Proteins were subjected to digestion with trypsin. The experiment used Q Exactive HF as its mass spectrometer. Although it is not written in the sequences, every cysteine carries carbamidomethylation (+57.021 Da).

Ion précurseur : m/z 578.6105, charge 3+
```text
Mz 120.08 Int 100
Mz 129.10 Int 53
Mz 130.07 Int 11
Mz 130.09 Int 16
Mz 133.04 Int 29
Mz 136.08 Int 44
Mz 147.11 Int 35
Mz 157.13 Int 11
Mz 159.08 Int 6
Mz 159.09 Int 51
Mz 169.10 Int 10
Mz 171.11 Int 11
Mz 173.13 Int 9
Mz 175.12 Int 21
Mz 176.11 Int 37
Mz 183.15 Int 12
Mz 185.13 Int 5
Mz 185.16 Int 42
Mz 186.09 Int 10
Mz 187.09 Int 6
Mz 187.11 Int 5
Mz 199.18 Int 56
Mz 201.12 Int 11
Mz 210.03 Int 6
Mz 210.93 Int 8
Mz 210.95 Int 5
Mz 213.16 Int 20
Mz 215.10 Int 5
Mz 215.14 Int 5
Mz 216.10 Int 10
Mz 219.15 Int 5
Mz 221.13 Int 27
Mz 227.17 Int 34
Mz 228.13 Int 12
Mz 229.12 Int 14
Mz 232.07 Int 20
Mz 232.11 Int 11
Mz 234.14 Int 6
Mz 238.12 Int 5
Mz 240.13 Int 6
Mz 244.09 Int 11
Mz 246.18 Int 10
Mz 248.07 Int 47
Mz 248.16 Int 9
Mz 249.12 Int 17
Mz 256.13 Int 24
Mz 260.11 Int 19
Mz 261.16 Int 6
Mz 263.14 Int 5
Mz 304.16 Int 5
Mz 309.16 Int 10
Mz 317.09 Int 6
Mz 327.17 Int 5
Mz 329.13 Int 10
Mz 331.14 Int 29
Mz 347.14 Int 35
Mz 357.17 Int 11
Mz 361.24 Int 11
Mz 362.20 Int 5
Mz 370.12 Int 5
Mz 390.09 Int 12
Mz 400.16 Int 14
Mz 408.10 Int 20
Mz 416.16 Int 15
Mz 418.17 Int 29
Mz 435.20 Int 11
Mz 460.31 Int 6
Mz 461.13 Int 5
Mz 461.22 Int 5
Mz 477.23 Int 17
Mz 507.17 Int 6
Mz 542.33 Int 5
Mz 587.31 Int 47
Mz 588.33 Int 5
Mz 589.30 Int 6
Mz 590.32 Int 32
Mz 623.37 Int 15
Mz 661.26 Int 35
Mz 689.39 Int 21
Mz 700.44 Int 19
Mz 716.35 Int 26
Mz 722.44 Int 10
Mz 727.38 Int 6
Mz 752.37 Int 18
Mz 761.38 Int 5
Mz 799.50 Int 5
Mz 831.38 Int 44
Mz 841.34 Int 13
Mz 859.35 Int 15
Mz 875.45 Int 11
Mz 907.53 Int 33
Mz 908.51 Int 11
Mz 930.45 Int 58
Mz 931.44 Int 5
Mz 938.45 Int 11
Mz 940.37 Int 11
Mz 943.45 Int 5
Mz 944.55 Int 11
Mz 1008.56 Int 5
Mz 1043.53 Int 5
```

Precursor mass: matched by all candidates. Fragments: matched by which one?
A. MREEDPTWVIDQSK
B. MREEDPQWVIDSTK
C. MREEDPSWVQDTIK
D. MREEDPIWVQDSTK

A.

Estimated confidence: very high
Peak labels: 129.10 -> y1-H2O, 130.09 -> y1-NH3, 147.11 -> y1, 159.09 -> imm W, 234.14 -> y2, 362.20 -> y3, 400.16 -> b3-NH3, 477.23 -> y4, 590.32 -> y5, 661.26 -> b5, 689.39 -> y6, 841.34 -> b7-H2O, 859.35 -> b7, 875.45 -> y7